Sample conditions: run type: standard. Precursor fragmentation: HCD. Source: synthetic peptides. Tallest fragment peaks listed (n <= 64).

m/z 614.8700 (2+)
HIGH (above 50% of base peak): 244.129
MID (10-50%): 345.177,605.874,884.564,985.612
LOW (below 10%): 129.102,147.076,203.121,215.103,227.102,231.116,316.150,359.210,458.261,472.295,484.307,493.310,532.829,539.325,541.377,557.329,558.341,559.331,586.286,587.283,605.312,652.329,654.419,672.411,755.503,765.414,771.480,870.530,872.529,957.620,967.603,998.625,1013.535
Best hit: MVKLSIVLTPQ (0.99)
Monoisotopic mass: 1227.7261 Da
Precursor mass error: -0.5 ppm
Explained intensity: 84%
Backbone bonds with an ion: 9 of 10
Observed mass: 1227.725 Da
Residues the ladder does not order: M1-V2
Assignments: 147.076 -> y(1)+; 203.121 -> a(2)+; 227.102 -> y(2)-NH3+; 231.116 -> b(2)+; 244.129 -> y(2)+; 345.177 -> y(3)+; 359.210 -> b(3)+; 458.261 -> y(4)+; 472.295 -> b(4)+; 484.307 -> b(9)-H2O++; 493.310 -> b(9)++; 532.829 -> b(10)-H2O++; 557.329 -> y(5)+; 559.331 -> b(5)+; 672.411 -> b(6)+; 771.480 -> b(7)+; 870.530 -> y(8)+; 884.564 -> b(8)+; 957.620 -> a(9)+; 967.603 -> b(9)-H2O+; 985.612 -> b(9)+; 998.625 -> y(9)+